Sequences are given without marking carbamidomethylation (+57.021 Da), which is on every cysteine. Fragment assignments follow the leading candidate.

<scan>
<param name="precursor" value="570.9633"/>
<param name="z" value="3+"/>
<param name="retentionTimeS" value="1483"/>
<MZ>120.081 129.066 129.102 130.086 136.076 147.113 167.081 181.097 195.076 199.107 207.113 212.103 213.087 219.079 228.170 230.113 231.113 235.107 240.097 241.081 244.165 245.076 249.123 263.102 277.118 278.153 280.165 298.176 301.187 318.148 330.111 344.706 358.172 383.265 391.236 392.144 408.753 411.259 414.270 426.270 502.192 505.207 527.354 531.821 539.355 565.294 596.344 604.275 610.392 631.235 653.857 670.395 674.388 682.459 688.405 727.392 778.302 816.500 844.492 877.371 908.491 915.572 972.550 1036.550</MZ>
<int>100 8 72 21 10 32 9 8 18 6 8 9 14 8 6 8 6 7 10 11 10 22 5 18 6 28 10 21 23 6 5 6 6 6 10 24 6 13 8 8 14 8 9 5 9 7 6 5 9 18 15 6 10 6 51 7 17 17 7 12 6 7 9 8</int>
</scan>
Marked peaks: Imm-F at 120.081 | y1-H2O at 129.102 | y1-NH3 at 130.086 | y1 at 147.113 | internal PT-H2O at 181.097 | internal PT at 199.107 | internal VK at 228.170 | a2 at 230.113 | internal FD-CO at 235.107 | b2-H2O at 240.097 | b2-NH3 at 241.081 | internal DE at 245.076 | internal EF-CO at 249.123 | internal FD at 263.102 | internal EF at 277.118 | y2 at 278.153 | internal PTV-H2O at 280.165 | internal PTV at 298.176 | y6^2 at 344.706 | y3 at 391.236 | internal EFD at 392.144 | y7^2 at 408.753 | internal PTVI at 411.259 | internal VKPT at 426.270 | b4-H2O at 502.192 | y9^2 at 531.821 | y10^2 at 596.344 | b5-H2O at 631.235 | y11^2 at 653.857 | y6-H2O at 670.395 | y6 at 688.405 | y12^2 at 727.392 | b6-H2O at 778.302 | y7 at 816.500 | b7-H2O at 877.371 | y8 at 915.572
Peptide call: QEFDEFVKPTVIMK
Match confidence: 99%
Monoisotopic mass: 1709.8698 Da
Mass error: -1.0 ppm
Explained intensity: 72%
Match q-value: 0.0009
From protein: 2,3-bisphosphoglycerate-independent phosphoglycerate mutase (gpmI, A3DBQ2)
Position in protein: 227-240
Measured neutral mass: 1709.868 Da
Residues whose order the peaks leave open: Q1-E2, P9-V11
Likely interfering peptide: ASQAM[Oxidation]VAGASFM[Oxidation]LLGPK, charge 3, m/z 570.96; its peaks: y2 at 244.165 | y3 at 301.187 | b4 at 358.172 | y4 at 414.270 | b5 at 505.207 | y5 at 527.354 | b6 at 604.275 | y6 at 674.388 | y8 at 908.491 | y10 at 1036.550

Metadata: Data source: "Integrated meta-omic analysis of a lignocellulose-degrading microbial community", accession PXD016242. The sample was digested using trypsin. The measurements used Q Exactive as the mass spectrometer and HCD for fragmentation.